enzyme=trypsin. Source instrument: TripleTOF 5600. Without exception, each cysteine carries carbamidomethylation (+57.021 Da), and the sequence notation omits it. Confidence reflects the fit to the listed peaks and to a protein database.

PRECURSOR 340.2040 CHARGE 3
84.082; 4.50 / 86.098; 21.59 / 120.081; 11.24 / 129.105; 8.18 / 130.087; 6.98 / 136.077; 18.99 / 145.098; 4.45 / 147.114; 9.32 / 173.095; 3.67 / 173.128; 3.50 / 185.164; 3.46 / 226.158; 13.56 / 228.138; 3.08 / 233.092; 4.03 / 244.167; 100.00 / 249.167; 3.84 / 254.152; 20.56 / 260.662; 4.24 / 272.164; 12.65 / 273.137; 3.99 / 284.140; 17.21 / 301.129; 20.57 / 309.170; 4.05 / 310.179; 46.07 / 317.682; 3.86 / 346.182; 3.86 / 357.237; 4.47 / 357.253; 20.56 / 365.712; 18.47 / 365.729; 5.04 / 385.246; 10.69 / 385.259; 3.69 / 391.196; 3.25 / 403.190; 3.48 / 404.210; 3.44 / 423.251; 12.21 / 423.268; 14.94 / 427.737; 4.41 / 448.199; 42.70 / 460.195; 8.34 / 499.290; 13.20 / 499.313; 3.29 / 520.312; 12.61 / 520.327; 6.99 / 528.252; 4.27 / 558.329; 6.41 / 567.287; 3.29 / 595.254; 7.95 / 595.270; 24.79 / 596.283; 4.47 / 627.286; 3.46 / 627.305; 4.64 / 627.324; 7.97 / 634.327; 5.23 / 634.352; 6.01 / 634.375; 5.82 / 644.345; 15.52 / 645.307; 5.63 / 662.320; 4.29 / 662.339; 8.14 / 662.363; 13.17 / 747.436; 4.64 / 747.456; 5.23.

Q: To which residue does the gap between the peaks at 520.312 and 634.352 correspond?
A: The spacing of 114.040 matches asparagine (N), whose residue mass is 114.043.

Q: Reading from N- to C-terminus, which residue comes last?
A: That is lysine (K).

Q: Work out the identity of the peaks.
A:
147.11,y1
244.17,y2
357.25,y3
520.31,y4
260.66,y4++
634.35,y5
317.68,y5++
747.44,y6
173.10,b2
272.16,b3
385.25,b4
499.29,b5
662.34,b6
130.09,y1-NH3
226.16,y2-H2O
309.17,y5-NH3++
365.71,y6-NH3++
254.15,b3-H2O
644.35,b6-H2O
145.10,a2
228.14,int(LN)
391.20,int(LNY)
84.08,imm K-NH3
86.10,imm L/I
136.08,imm Y

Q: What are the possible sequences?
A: ATVLNYLPK
Assignment confidence: 0.99

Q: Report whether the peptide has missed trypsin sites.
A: The peptide contains none.

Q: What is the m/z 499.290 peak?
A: The peak at m/z 499.290 is assigned to b5, which represents the first 5 residues (ATVLN), charge 1+.

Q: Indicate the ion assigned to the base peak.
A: Identity of m/z 244.167: y2 - the last 2 residues (PK), charge 1+.

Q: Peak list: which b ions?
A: b2, b3, b4, b5 and b6.